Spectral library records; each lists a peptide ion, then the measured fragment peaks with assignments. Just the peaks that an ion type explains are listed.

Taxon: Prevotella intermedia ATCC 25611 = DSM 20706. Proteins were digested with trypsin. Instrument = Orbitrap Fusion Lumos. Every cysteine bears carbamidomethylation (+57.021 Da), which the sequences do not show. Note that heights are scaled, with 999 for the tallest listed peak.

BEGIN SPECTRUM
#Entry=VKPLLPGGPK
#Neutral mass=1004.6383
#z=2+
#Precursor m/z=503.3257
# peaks
84.080 <56> (immonium K-NH3)
86.096 <42> (immonium L/I)
129.102 <999> (y(1)-H2O)
130.086 <17> (y(1)-NH3)
147.112 <38> (y(1))
211.143 <96> (b(2)-NH3)
228.170 <86> (b(2))
244.165 <12> (y(2))
301.186 <12> (y(3))
324.227 <22> (int(PLL))
389.744 <276> (y(8)++)
453.791 <35> (y(9)++)
455.260 <343> (y(5))
535.323 <19> (int(PLLPGG))
568.344 <141> (y(6))
664.402 <12> (y(7)-NH3)
681.428 <71> (y(7))
778.480 <639> (y(8))
END SPECTRUM
Estimated confidence: 99%

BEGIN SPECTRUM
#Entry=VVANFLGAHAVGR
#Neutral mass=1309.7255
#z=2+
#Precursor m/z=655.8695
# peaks
110.071 <36> (immonium H)
120.081 <45> (immonium F)
158.093 <39> (y(1)-NH3)
171.149 <363> (a(2))
175.119 <121> (y(1))
186.087 <71> (int(AN))
199.144 <398> (b(2))
232.140 <99> (y(2))
262.118 <72> (int(NF))
270.182 <62> (b(3))
285.156 <76> (int(VAN))
333.156 <125> (int(ANF))
402.247 <85> (y(4))
464.261 <119> (y(9)++)
531.292 <245> (b(5))
539.306 <204> (y(5))
556.801 <172> (y(11)++)
610.343 <115> (y(6))
667.365 <999> (y(7))
780.448 <583> (y(8))
927.521 <231> (y(9))
1041.557 <270> (y(10))
1112.598 <417> (y(11))
END SPECTRUM
Estimated confidence: 99%